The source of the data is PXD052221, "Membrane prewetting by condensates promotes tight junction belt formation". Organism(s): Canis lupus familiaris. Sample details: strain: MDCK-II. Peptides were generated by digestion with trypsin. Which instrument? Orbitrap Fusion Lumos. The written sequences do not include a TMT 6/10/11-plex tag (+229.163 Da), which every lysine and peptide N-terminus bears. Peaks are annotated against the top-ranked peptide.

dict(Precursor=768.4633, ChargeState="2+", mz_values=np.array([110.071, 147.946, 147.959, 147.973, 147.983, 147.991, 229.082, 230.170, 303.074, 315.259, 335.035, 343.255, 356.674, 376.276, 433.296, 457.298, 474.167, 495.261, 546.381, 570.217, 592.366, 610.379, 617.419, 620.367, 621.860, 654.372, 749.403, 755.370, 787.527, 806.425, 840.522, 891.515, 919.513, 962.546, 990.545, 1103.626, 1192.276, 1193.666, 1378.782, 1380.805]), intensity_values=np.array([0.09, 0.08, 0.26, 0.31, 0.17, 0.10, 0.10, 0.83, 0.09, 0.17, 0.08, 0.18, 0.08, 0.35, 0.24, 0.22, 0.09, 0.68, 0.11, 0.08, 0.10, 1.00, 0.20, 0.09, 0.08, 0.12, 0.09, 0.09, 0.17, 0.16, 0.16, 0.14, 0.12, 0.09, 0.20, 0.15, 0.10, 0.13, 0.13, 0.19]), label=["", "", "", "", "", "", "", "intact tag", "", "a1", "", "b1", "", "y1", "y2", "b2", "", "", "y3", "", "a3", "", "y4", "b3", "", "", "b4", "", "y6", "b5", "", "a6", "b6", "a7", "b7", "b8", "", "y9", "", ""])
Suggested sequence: LNYEGLAIGK
Confidence: very strong, 99%
Competing matches: nothing close
Chemical formula: C65[13C]8H120N14[15N]2O19
Theoretical neutral mass: 1534.9125 Da
Order not fixed by the main ion series: none